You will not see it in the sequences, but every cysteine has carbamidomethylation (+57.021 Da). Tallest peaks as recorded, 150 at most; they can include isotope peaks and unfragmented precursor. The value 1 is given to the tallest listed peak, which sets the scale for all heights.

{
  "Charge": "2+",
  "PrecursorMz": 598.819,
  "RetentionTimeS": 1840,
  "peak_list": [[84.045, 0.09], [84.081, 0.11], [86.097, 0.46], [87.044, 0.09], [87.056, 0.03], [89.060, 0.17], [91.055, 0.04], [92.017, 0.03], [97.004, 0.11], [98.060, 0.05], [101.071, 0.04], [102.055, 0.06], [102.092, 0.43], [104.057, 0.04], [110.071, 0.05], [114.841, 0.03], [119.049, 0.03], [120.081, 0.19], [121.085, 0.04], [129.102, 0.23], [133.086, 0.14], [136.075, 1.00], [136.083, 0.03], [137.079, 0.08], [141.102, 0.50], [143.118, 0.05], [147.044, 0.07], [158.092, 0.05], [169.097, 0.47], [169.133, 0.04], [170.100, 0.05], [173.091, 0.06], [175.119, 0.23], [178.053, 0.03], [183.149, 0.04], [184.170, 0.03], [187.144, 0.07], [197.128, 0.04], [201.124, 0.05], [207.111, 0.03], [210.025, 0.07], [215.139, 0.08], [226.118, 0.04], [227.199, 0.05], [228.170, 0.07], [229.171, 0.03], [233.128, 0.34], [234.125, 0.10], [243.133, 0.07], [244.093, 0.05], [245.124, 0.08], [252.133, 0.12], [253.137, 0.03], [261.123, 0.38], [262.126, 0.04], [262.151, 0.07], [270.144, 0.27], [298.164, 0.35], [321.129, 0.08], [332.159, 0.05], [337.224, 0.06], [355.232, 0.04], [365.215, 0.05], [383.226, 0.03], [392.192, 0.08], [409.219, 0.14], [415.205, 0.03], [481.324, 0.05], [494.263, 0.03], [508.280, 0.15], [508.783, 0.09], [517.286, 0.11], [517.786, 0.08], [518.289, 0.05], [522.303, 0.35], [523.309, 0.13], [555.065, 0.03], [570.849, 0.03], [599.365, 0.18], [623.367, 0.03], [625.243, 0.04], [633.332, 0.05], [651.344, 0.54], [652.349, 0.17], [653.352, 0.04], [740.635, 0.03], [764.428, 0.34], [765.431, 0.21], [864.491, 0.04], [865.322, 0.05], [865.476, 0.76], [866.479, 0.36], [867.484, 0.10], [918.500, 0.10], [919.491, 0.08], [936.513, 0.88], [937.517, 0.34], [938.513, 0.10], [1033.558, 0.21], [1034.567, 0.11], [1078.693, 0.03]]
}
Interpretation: YPATLELFSR
Confidence: confident, 99%
Mods: none; Molecular formula: C56H85N13O16; Calculated monoisotopic mass: 1195.6237 Da; Matched intensity: 75%; Backbone bonds with an ion: 9 of 9; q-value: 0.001; Species: Mus musculus
Marked peaks:
* 175.119 = y_1
* 262.151 = y_2
* 409.219 = y_3
* 522.303 = y_4
* 651.344 = y_5
* 764.428 = y_6
* 865.476 = y_7
* 936.513 = y_8
* 1033.558 = y_9
* 517.286 = y_9^2+
* 261.123 = b_2
* 332.159 = b_3
* 158.092 = y_1-NH3
* 245.124 = y_2-NH3
* 392.192 = y_3-NH3
* 633.332 = y_5-H2O
* 918.500 = y_8-H2O
* 919.491 = y_8-NH3
* 508.280 = y_9-H2O^2+
* 233.128 = a_2
* 141.102 = PA-CO internal
* 169.097 = PA internal
* 173.091 = AT internal
* 187.144 = TL-CO internal
* 197.128 = TL-H2O internal
* 215.139 = TL internal
* 243.133 = LE internal
* 252.133 = PAT-H2O internal
* 270.144 = PAT internal
* 383.226 = PATL internal
* 84.045 = E-H2O immonium
* 86.097 = L/I immonium
* 102.055 = E immonium
* 120.081 = F immonium
* 136.075 = Y immonium
* 121.085 = F immonium isotope
* 137.079 = Y immonium isotope
* 170.100 = PA internal isotope
* 253.137 = PAT-H2O internal isotope
* 262.126 = b_2 isotope
* 508.783 = y_9-H2O^2+ isotope
* 517.786 = y_9^2+ isotope
* 518.289 = y_9^2+ 2nd isotope
* 523.309 = y_4 isotope
* 652.349 = y_5 isotope
* 653.352 = y_5 2nd isotope
* 765.431 = y_6 isotope
* 866.479 = y_7 isotope
* 867.484 = y_7 2nd isotope
* 937.517 = y_8 isotope
* 938.513 = y_8 2nd isotope
* 1034.567 = y_9 isotope

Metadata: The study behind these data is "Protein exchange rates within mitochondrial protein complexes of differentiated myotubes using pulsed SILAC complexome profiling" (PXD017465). Sample origin: Mus musculus. The sample: strain: C2C12; material: differentiated myotubes, mitochondrial fraction; treatment: pulsed SILAC heavy arginine and lysine; time: 6 hours labelling. Digest: trypsin. Setup: Q Exactive, HCD.